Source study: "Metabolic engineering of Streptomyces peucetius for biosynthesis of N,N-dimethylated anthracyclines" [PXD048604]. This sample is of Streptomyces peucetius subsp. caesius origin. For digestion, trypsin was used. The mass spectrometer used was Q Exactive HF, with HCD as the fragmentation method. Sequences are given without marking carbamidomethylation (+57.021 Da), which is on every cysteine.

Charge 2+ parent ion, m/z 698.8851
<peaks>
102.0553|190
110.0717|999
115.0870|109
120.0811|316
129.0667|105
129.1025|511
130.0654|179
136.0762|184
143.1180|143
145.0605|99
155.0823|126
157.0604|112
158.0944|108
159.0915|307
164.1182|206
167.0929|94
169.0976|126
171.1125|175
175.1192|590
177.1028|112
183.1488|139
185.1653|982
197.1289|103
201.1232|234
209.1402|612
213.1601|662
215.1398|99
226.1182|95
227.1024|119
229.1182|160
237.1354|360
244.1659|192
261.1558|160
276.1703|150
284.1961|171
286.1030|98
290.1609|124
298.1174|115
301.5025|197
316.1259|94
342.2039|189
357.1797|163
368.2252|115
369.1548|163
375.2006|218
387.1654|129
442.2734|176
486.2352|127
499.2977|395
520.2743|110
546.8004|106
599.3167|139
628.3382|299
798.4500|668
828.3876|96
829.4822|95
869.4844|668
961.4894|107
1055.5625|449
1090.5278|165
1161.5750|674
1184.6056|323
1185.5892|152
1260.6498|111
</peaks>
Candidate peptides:
#1 LVEWAVAEGGPIR [almost certain]
Calculated monoisotopic mass: 1395.7510 Da | Precursor mass error: +3.3 ppm | Matched intensity: 44% | Backbone bonds with an ion: 8 of 12 | Measured neutral mass: 1395.756 Da | Residues whose order the peaks leave open: L1-V2, V6-A7, G10-I12
Annotated peaks: 102.0553 = imm E | 158.0944 = y1-NH3 | 159.0915 = imm W | 175.1192 = y1 | 185.1653 = a2 | 213.1601 = b2 | 342.2039 = b3 | 357.1797 = internal-VAEG | 368.2252 = y3-NH3 | 369.1548 = internal-EWA-H2O | 387.1654 = internal-EWA | 442.2734 = y4 | 486.2352 = internal-VEWA | 499.2977 = y5 | 599.3167 = b5 | 628.3382 = y6 | 798.4500 = y8 | 869.4844 = y9 | 1055.5625 = y10 | 1184.6056 = y11